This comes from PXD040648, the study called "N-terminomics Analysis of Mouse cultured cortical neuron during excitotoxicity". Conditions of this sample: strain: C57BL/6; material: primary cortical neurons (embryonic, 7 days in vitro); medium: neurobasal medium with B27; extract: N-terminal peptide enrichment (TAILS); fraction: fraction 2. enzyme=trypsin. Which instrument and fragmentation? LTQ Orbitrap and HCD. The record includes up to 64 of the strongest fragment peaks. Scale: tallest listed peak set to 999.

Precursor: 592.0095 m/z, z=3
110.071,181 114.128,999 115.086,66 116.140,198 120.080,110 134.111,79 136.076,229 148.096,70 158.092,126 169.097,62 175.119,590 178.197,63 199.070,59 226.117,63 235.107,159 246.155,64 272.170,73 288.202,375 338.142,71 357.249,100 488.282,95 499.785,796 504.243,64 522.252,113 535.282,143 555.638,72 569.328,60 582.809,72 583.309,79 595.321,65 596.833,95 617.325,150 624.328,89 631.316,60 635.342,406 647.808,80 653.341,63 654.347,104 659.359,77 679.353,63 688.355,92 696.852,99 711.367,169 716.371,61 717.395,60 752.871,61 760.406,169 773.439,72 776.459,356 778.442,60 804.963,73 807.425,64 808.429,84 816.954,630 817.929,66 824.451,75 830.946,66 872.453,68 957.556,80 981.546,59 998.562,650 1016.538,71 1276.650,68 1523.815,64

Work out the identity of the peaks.
a1 at 114.128 | imm. Y at 136.076 | y1-NH3 at 158.092 | y1 at 175.119 | int PQ at 226.117 | y2 at 288.202 | int LSK[Dimethyl] at 357.249 | y4 at 488.282 | y8 2+ at 499.785 | int SK[Dimethyl]YD at 522.252 | y5 at 617.325 | int PQK[Dimethyl]EAE at 711.367 | y12 2+ at 760.406 | b6 at 776.459 | y13-NH3 2+ at 808.429 | y13 2+ at 816.954 | y8-NH3 at 981.546 | y8 at 998.562 | y10 at 1276.650

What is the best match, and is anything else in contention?
[Dimethyl]-LLSK[Dimethyl]YDPQK[Dimethyl]EAELR (prob. 0.90)

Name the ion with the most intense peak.
The m/z 114.128 peak is a1, meaning the first residue (L), charge 1+, minus CO.

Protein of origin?
Calponin-2 (Cnn2, Q08093), residues 22 to 35.